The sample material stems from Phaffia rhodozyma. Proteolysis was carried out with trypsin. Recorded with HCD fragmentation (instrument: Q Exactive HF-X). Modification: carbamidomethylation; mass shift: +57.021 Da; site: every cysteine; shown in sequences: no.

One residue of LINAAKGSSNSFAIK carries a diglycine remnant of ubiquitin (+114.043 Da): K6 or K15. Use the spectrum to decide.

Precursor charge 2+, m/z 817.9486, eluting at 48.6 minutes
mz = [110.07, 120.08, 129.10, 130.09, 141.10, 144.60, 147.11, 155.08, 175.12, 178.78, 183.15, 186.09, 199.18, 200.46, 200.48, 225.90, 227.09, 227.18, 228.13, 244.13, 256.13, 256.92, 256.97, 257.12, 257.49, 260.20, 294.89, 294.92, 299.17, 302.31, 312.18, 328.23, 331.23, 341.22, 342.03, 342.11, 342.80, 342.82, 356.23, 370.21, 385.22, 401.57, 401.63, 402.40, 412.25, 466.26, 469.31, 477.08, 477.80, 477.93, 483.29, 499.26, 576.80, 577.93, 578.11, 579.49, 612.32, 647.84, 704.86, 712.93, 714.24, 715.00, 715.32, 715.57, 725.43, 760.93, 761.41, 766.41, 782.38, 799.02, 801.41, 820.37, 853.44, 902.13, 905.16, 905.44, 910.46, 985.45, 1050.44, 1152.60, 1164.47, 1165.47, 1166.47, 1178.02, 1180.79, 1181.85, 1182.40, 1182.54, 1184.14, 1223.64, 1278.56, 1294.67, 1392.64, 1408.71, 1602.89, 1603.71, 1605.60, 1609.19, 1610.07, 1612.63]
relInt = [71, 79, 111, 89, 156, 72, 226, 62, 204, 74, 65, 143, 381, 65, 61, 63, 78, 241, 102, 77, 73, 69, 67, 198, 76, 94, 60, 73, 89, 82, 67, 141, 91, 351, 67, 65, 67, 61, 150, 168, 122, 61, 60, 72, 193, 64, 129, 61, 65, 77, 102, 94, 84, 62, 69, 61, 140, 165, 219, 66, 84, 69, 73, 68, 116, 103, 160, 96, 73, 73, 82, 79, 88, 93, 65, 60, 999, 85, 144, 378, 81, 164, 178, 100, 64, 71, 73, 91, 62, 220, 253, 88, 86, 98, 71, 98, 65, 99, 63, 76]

The modified site is K6, giving LINAAK[+114.0429]GSSNSFAIK. y1 at 147.11, b6 at 725.43 and y9 at 910.46 can be explained by K6 but not by K15.

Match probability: 99%
Peaks accounted for:
- imm F, 120.08
- y1-H2O, 129.10
- y1-NH3, 130.09
- y1, 147.11
- internal NA, 186.09
- a2, 199.18
- b2, 227.18
- internal IN, 228.13
- internal NAA, 257.12
- y2, 260.20
- internal INA, 299.17
- y3, 331.23
- b3, 341.22
- internal INAA, 370.21
- internal AAK[+114.0429], 385.22
- b4, 412.25
- b5-NH3, 466.26
- b5, 483.29
- internal NAAK[+114.0429], 499.26
- y10++, 576.80
- y11++, 612.32
- y12++, 647.84
- y13++, 704.86
- b6, 725.43
- y7, 766.41
- y8, 853.44
- y9, 910.46
- y10, 1152.60
- y11, 1223.64
- y12, 1294.67
- y13, 1408.71